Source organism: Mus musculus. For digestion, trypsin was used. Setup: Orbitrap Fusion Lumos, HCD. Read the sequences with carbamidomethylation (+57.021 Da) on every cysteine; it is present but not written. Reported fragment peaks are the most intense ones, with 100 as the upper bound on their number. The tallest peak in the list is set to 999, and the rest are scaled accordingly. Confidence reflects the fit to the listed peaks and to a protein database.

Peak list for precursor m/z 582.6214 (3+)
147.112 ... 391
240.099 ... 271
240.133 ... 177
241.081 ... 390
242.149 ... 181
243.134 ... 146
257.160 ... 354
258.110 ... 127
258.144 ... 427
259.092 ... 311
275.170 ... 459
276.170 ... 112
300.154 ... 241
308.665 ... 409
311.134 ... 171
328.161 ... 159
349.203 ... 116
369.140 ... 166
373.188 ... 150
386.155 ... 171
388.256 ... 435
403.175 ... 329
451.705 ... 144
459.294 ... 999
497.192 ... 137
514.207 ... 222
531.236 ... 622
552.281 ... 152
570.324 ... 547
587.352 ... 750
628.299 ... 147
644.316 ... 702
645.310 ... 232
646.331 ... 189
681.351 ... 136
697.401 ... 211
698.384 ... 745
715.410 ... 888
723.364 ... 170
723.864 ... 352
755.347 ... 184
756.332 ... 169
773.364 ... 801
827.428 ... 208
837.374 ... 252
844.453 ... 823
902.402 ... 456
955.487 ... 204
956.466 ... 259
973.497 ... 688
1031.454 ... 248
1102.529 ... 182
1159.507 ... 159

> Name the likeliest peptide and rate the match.
1. CK(+114.04)QLEEEQQALQK | 0.99

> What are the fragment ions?
ion	m/z
y1	147.11
internal-EQ-H2O	240.10
internal-EE-H2O	241.08
internal-QL	242.15
internal-LE	243.13
y2-H2O	257.16
internal-EQ	258.11
y2-NH3	258.14
internal-EE	259.09
y2	275.17
internal-QQA	328.16
b2-NH3	386.16
y3	388.26
b2	403.18
b6++	451.71
y4	459.29
b3-NH3	514.21
b3	531.24
y5-NH3	570.32
y5	587.35
b4	644.32
y6-NH3	698.38
y6	715.41
b5-H2O	755.35
b5-NH3	756.33
b5	773.36
y7-NH3	827.43
y7	844.45
b6	902.40
y8-H2O	955.49
y8-NH3	956.47
y8	973.50
b7	1031.45
y9	1102.53
b8	1159.51

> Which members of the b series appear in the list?
b2, b3, b4, b5, b6, b7 and b8.